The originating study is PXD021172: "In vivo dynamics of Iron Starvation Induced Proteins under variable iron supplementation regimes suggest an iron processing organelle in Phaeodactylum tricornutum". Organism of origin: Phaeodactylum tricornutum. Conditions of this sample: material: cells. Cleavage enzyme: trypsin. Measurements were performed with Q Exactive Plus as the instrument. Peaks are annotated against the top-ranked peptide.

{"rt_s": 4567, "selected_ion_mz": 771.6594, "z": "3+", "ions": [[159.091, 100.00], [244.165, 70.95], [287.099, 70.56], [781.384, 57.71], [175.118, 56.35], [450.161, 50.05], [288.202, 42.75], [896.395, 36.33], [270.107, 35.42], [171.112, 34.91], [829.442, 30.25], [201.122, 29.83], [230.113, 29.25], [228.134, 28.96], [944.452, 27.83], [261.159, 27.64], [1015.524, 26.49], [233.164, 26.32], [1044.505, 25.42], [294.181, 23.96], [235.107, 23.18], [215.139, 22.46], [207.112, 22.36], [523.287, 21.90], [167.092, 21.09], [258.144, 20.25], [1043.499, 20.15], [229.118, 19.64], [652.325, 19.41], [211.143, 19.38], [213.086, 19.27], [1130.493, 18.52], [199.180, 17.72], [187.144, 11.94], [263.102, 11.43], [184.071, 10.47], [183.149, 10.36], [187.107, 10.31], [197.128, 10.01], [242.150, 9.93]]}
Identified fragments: 294.181 y2, 523.287 y4, 652.325 y5, 896.395 y7, 1130.493 y9, 287.099 b2, 450.161 b3, 159.091 Imm-W
Match: [+57.0215]-NDYIDFGWDSFDEETQFK
Chance of being right: 0.35
Runners-up: ND[+57.0215]YIDFGWDSFDEETQFK (0.05); anything else (0.60)
Neutral mass: 2311.956 Da